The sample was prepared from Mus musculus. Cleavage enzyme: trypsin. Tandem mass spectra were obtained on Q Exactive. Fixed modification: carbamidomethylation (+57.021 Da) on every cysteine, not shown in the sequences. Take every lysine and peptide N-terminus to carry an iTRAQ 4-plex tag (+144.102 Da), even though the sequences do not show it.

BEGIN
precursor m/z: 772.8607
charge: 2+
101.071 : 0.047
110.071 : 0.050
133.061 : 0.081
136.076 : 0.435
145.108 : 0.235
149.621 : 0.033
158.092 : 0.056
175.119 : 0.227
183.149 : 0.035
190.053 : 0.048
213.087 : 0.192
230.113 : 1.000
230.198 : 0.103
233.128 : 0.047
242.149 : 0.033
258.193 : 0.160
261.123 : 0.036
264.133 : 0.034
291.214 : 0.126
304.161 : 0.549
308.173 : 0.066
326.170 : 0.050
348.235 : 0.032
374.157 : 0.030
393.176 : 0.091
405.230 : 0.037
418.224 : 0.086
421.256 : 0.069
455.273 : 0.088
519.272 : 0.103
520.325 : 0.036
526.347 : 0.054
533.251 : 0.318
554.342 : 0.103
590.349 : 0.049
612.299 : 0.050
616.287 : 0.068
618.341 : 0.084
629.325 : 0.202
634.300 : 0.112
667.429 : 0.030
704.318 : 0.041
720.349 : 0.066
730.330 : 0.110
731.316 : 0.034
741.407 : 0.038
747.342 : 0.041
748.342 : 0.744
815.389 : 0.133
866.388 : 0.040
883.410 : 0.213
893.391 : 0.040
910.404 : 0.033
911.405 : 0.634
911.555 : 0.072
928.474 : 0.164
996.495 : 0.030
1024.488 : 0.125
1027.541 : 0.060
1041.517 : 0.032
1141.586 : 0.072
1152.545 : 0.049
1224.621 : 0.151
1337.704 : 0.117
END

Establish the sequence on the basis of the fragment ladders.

At charge 2+, a precursor m/z of 772.8607 gives a neutral mass of 1543.707 Da.

We read the y series from the C-terminus, starting from water plus a proton (19.018):
y1 133.061: +114.043 = N
y2 230.113: +97.052 = P
y3 393.176: +163.063 = Y
Difference between MH+ and the last y ion: 1151.54 = an unread stretch

b series, reading in from the N-terminus, initial value a proton (1.007):
b1 258.193: +257.186 = L/I with the terminal +144.10
b2 418.224: +160.031 = C(+57.02)
b3 533.251: +115.027 = D
b4 634.300: +101.049 = T
b5 748.342: +114.042 = N
b6 911.405: +163.063 = Y
b7 1024.488: +113.083 = L/I
b8 1152.545: +128.057 = Q
MH+ less water exceeds the last b ion by 374.16, corresponding to an unread stretch

Peptide matched to the spectrum: ICDTNYIQYPN, computed mass 1543.710 Da. Note that the steps do not separate L from I.

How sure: 99%
Explained peaks: 101.071 [imm Q], 133.061 [y1], 136.076 [imm Y], 145.108 [tag ion], 213.087 [y2-NH3], 230.113 [y2], 230.198 [a1], 233.128 [int(YP-CO)], 242.149 [int(IQ)], 258.193 [b1], 261.123 [int(YP)], 393.176 [y3], 418.224 [b2], 533.251 [b3], 616.287 [b4-H2O], 634.300 [b4], 720.349 [a5], 730.330 [b5-H2O], 731.316 [b5-NH3], 748.342 [b5], 883.410 [a6], 893.391 [b6-H2O], 911.405 [b6], 996.495 [a7], 1024.488 [b7], 1152.545 [b8]